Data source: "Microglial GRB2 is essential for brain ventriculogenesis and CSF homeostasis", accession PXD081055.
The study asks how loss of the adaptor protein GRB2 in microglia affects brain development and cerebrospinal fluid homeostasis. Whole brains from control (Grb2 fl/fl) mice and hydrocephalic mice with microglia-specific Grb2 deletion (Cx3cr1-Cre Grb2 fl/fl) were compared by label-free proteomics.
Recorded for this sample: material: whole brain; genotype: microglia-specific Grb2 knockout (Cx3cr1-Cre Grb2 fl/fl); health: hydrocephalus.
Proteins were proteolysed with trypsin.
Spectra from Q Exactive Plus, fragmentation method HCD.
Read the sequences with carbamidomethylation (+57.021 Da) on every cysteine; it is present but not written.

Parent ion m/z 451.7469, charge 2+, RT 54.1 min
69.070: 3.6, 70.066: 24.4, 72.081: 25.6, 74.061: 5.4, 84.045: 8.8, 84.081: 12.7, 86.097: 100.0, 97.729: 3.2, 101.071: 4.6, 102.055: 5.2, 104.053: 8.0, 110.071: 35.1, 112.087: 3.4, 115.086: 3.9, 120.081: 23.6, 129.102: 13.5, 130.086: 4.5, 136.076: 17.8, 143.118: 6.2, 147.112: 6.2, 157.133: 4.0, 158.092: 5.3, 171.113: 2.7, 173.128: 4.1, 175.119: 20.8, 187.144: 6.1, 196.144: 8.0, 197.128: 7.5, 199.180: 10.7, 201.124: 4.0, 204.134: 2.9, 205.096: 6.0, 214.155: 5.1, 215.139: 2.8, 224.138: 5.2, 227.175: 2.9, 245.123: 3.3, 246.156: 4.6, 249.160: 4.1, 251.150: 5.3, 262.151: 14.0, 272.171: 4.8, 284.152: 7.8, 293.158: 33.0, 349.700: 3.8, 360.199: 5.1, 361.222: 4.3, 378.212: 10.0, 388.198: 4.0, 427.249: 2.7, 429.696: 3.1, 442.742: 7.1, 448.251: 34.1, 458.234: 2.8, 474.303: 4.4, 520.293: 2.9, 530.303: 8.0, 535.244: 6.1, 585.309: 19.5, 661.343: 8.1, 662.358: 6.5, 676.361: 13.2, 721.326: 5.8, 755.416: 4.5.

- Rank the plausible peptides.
  QLMGLAGGR
Estimated probability: 98%
Other candidates: none close

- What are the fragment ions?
  - imm. Q-NH3, 84.045
- imm. L/I, 86.097
- a1, 101.071
- imm. M, 104.053
- imm. R-NH3, 112.087
- y1-NH3, 158.092
- y1, 175.119
- a2, 214.155
- b2-H2O, 224.138
- y4, 360.199
- precursor-H2O^2, 442.742
- y6, 530.303
- y7, 661.343